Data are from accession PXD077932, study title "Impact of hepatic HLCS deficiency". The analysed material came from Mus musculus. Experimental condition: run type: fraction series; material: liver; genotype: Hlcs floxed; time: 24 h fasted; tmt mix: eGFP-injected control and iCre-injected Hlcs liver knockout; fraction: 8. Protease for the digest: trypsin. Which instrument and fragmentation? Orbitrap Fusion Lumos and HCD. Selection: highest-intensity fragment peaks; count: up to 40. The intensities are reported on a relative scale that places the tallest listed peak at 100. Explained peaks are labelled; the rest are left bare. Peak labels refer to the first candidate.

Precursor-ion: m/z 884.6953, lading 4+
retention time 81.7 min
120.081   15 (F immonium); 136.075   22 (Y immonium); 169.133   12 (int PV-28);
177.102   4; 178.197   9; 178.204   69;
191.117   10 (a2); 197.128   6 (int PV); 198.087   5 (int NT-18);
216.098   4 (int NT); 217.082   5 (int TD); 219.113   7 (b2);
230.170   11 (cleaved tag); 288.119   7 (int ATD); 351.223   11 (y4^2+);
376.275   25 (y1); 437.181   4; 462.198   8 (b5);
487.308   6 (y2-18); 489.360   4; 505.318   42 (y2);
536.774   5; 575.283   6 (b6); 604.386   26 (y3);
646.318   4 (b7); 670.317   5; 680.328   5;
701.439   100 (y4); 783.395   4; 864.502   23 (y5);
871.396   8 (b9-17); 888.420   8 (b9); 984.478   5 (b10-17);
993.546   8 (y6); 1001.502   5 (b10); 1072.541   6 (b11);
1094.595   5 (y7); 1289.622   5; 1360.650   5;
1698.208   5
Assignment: AFAGDIANQLATDAVQIFGGYGFNTEYPVEK(tmt)
Probability correct: 0.90
Modified residues: a TMT 6/10/11-plex tag on K31
Chemical formula: C159[13C]4H240N37[15N]O50
Precursor mass error: +0.3 ppm
Share of listed intensity explained: 76%
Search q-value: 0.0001
Organism: Mus musculus
Measured neutral mass: 3534.752 Da
Order not fixed by the main ion series: A1-F2, A3-D5, N8-Q9, T12-N24